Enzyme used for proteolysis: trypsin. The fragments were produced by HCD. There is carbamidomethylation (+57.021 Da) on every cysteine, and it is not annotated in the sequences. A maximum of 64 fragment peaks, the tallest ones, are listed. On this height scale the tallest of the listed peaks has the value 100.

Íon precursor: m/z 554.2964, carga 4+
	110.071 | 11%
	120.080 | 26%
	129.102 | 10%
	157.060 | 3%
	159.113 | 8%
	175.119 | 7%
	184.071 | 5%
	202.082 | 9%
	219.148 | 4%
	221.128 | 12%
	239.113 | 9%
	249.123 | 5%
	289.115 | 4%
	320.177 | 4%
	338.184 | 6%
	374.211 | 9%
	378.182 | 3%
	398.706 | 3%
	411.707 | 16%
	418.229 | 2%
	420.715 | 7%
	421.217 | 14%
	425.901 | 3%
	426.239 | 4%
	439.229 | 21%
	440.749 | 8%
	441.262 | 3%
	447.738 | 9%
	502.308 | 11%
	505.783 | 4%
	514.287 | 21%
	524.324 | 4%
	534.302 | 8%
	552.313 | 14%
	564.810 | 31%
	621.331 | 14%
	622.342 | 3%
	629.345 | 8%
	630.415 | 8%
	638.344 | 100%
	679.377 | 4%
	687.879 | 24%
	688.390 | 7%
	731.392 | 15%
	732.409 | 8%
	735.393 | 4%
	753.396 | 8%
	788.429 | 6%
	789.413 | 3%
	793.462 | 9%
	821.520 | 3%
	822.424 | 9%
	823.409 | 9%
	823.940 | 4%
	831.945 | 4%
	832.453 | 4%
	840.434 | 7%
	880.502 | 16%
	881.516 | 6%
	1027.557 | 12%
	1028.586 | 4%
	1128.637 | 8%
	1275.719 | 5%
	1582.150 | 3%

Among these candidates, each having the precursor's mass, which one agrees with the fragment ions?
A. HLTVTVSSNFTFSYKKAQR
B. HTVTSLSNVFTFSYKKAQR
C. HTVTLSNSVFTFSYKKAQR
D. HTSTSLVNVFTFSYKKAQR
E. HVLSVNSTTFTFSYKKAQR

The answer is C. Matches among the b and y ions: 15 for A, 21 for B, 25 for C, 17 for D and 13 for E.

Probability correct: 0.99
Peak assignments:
110.071  immonium H
120.080  immonium F
175.119  y1
184.071  int. SN-H2O
202.082  int. SN
221.128  int. FT-CO
239.113  b2
249.123  int. FT
289.115  int. SNS
320.177  b6²⁺
338.184  b3
374.211  y3
411.707  b8-H2O²⁺
420.715  b8²⁺
421.217  b4-H2O
425.901  y10³⁺
426.239  y10³⁺ 13C
439.229  b4
440.749  y7²⁺
502.308  y4
505.783  y8-NH3²⁺
514.287  y8²⁺
534.302  b5-H2O
552.313  b5
564.810  y9²⁺
621.331  b6-H2O
629.345  y10-H2O²⁺
630.415  y5
638.344  y10²⁺
679.377  y11-NH3²⁺
687.879  y11²⁺
731.392  y12²⁺
735.393  b7-H2O
753.396  b7
788.429  y13²⁺
793.462  y6
822.424  b8-H2O
823.409  b8-NH3
831.945  y14²⁺
832.453  y14²⁺ 13C
840.434  b8
880.502  y7
1027.557  y8
1128.637  y9